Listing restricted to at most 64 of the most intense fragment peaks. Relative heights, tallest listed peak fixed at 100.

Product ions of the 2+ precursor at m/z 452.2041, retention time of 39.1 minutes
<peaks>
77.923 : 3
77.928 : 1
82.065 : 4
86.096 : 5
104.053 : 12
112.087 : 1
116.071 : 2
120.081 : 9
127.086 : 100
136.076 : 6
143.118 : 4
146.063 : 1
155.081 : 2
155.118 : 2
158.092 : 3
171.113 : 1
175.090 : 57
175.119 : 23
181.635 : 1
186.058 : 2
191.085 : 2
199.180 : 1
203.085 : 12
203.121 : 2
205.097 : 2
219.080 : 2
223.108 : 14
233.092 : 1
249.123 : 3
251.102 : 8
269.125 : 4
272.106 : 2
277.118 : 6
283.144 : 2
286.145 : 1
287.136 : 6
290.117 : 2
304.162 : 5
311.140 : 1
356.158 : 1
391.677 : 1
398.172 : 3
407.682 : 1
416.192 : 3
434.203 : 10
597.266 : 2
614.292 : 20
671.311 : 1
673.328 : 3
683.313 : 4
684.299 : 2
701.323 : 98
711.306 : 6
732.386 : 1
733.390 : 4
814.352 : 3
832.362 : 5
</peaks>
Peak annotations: 175.12 (y1); 304.16 (y2); 614.29 (y4); 701.32 (y5); 832.36 (y6); 203.09 (b2); 290.12 (b3); 158.09 (y1-17); 287.14 (y2-17); 434.20 (y3-17); 597.27 (y4-17); 683.31 (y5-18); 684.30 (y5-17); 814.35 (y6-18); 407.68 (y6-18(2+)); 272.11 (b3-18); 175.09 (a2); 191.09 (int MS-28); 219.08 (int MS); 223.11 (int SY-28); 233.09 (int SY-18); 249.12 (int FE-28); 251.10 (int SY); 277.12 (int FE); 283.14 (int YF-28); 311.14 (int YF); 398.17 (int SYF); 104.05 (M immonium); 112.09 (R-17 immonium); 120.08 (F immonium); 136.08 (Y immonium)
Candidate: AMSYFER
Probability correct: 0.99
PTMs: none
Formula: C40H58N10O12S
Explained intensity: 67%
Cleavages seen: 5 of 6
Observed mass: 902.394 Da
Stretches of unproven order: Y4-F5

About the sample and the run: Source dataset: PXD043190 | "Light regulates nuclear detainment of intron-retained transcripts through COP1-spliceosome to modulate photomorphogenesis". Organism of origin: Arabidopsis thaliana. Recorded for this sample: genotype: DCS3 overexpression (HA tag); treatment: immunoprecipitation bait DCS3 (HA tag). Enzymatic digestion was performed using trypsin. Run on Orbitrap Fusion, fragmented with HCD.